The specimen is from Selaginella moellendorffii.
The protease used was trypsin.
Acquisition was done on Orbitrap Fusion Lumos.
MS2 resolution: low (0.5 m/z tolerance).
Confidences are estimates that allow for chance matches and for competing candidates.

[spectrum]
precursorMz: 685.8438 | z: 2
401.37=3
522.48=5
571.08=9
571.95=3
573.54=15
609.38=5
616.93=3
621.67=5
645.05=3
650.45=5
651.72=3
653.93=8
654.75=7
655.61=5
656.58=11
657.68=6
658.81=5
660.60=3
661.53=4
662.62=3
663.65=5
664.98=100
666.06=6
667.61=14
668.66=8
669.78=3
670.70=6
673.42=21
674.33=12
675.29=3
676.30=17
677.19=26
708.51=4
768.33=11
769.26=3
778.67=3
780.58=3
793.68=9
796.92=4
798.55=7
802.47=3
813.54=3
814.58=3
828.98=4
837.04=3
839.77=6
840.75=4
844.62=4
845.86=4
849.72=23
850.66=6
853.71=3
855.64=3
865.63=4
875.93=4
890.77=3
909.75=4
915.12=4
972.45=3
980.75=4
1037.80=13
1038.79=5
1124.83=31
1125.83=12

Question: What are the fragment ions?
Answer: y5 = 573.54, y7 = 849.72, y8 = 980.75, y9 = 1037.80, y10 = 1124.83, b5 = 522.48, b7 = 798.55, b8 = 855.64, b7-H2O = 780.58, p-H2O(2+) = 677.19, y7+i = 850.66, y9+i = 1038.79, y10+i = 1125.83

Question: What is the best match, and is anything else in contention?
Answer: M[+15.9949]VSGMYLGDILR [almost certain]

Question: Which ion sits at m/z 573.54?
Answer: Peak m/z 573.54 -> y5: the last 5 residues (GDILR), charge 1+.